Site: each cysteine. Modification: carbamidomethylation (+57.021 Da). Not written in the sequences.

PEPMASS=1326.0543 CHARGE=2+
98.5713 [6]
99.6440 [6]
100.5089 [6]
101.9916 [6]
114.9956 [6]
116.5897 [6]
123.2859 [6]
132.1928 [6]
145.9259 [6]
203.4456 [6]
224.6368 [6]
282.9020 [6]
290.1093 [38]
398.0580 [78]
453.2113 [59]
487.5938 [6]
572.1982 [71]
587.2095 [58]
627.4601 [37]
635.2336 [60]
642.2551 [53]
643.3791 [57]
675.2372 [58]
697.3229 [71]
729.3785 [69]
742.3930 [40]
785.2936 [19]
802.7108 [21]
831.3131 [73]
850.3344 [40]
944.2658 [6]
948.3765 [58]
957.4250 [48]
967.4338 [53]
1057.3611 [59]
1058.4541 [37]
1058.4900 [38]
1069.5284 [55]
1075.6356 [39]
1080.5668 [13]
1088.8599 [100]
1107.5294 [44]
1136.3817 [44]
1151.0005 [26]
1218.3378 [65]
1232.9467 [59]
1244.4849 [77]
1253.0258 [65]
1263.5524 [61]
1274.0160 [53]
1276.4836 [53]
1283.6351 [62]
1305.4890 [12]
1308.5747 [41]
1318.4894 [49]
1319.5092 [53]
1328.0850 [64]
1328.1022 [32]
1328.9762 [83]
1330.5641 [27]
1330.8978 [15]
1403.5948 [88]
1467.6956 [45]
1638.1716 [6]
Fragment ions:
y3 +YDR: 453.2113
y5 +PF: 697.3229
b10: 948.3765
y23-18^2: 1253.0258
b13-17: 1276.4836
Rank 1: AGEMASSAQDESETTVTGSDPFYDR
Est. probability: 0.60
Other contenders: none of these, probability 0.40

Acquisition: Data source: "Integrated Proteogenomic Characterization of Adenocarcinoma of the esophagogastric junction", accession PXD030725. The sample was prepared from Homo sapiens. The sample: material: esophagogastric junction tissue. Protease used: trypsin. Instrument | autoflex.